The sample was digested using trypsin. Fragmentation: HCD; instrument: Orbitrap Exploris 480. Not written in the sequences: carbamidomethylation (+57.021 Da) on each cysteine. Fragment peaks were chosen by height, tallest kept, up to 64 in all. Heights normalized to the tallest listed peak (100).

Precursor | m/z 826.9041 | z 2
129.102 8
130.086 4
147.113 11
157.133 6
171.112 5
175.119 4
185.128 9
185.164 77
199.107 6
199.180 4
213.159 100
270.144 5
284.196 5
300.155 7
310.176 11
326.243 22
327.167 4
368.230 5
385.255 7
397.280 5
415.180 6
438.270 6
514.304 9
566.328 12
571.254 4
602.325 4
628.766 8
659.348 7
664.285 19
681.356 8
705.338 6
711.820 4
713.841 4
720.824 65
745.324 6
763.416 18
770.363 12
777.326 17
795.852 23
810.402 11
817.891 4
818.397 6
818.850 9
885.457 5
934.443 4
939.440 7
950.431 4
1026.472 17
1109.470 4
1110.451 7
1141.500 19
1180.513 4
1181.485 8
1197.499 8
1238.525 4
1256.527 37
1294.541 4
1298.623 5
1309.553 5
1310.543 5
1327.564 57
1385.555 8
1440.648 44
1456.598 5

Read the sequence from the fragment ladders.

The precursor has m/z 826.9041 and charge 2+, which gives a neutral mass of 1651.794 Da.

y series, reading in from the C-terminus, initial value water plus a proton (19.018):
y1 147.113: +128.095 = K
y2 310.176: +163.063 = Y
y3 438.270: +128.094 = K
y4 566.328: +128.058 = Q
y5 681.356: +115.028 = D
y6 810.402: +129.046 = E
y7 939.440: +129.038 = E
y8 1026.472: +87.032 = S
y9 1141.500: +115.028 = D
y10 1256.527: +115.027 = D
y11 1327.564: +71.037 = A
y12 1440.648: +113.084 = L/I
Intact peptide (MH+) less the final y ion: 212.15 = tentatively L/I + V, order unknown

Series: b; read from: N-terminus; start: a proton (1.007):
b2 213.159: +212.152 = tentatively L/I + V, order unknown
b3 326.243: +113.084 = L/I
b4 397.280: +71.037 = A

Partial sequence: (212.152 Da)LADDSEEDQKYK. L = Leu or Ile.

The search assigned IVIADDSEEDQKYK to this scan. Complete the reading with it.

The gap of 212.152 is IV, calculated 212.152.
The whole peptide comes to 1651.794 Da, against 1651.794 measured.

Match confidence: very strong, 99%
Identified fragments: {"147.113": "y1 +K", "310.176": "y2 +Y", "438.270": "y3 +K", "566.328": "y4 +Q", "681.356": "y5 +D", "810.402": "y6 +E", "939.440": "y7 +E", "1026.472": "y8 +S", "1141.500": "y9 +D", "571.254": "y9 2+", "1256.527": "y10 +D", "628.766": "y10 2+", "1327.564": "y11 +A", "664.285": "y11 2+", "1440.648": "y12 +I", "720.824": "y12 2+", "770.363": "y13 2+ +V", "213.159": "b2 +IV", "326.243": "b3 +I", "397.280": "b4 +A", "129.102": "y1-H2O", "130.086": "y1-NH3", "1238.525": "y10-H2O", "1309.553": "y11-H2O", "1310.543": "y11-NH3", "711.820": "y12-H2O 2+", "185.164": "a2", "817.891": "precursor-H2O 2+", "818.397": "precursor-NH3 2+", "157.133": "int. IA-CO", "185.128": "int. IA", "284.196": "int. VIA", "300.155": "int. IAD", "415.180": "int. IADD"}